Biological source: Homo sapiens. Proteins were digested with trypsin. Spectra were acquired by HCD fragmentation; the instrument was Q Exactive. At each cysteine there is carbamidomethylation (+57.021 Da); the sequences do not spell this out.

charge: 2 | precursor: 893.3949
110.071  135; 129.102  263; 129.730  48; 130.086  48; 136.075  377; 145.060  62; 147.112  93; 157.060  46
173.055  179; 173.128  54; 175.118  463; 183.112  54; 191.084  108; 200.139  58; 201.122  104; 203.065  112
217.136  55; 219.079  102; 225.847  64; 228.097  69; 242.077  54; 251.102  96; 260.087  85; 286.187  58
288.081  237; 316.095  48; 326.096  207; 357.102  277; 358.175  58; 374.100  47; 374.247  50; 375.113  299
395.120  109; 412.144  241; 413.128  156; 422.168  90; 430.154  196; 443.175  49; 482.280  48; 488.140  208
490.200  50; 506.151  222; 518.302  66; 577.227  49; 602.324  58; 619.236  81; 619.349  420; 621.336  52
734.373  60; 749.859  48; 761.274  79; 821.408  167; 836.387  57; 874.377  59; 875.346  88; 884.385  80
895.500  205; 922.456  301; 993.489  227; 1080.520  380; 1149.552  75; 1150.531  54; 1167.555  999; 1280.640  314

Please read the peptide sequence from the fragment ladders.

The uncharged mass of the precursor at m/z 893.3949 (2+) is 1784.775 Da.

y ladder, starting at 19.018 for water plus a proton, read from the C-terminus:
y1 175.118: +156.100 = R
y3 374.247: +199.129 = maybe A + K; order not shown
y5 518.302: +144.055 = maybe G + S; order not shown
y6 619.349: +101.047 = T
y7 734.373: +115.024 = D
y8 821.408: +87.035 = S
y9 922.456: +101.048 = T
y10 993.489: +71.033 = A
y11 1080.520: +87.031 = S
y12 1167.555: +87.035 = S
y13 1280.640: +113.085 = L/I
Subtracting the last y ion from MH+: 505.14 = an unresolved gap

b series (read from the N-terminus; start 1.007, a proton):
b2 173.055: +172.048 = maybe D + G; order not shown
b3 288.081: +115.026 = D
b4 375.113: +87.032 = S
b5 506.151: +131.038 = M
b6 619.236: +113.085 = L/I

Putting the steps together: (172.048 Da)DSMLSSATSDT(144.055 Da)(199.129 Da)R. This is not a full sequence. Leu and Ile weigh the same, so both are written L.

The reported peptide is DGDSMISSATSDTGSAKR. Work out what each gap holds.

Gap 172.048 -> DG (172.048)
Gap 144.055 -> GS (144.053)
Gap 199.129 -> AK (199.132)
Calculated mass 1784.785 Da; observed 1784.775 Da.

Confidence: 99%
Marked peaks: 175.118: y1 +R, 374.247: y3 +AK, 518.302: y5 +GS, 619.349: y6 +T, 734.373: y7 +D, 821.408: y8 +S, 922.456: y9 +T, 993.489: y10 +A, 1080.520: y11 +S, 1167.555: y12 +S, 1280.640: y13 +I, 749.859: y15^2 +SM, 173.055: b2 +DG, 288.081: b3 +D, 375.113: b4 +S, 506.151: b5 +M, 619.236: b6 +I, 286.187: y2-NH3, 602.324: y6-NH3, 1149.552: y12-H2O, 1150.531: y12-NH3, 357.102: b4-H2O, 488.140: b5-H2O, 145.060: a2, 260.087: a3, 884.385: precursor-H2O^2, 173.128: int IS-CO, 183.112: int IS-H2O, 191.084: int SM-CO, 200.139: int AK, 201.122: int IS, 203.065: int DS, 219.079: int SM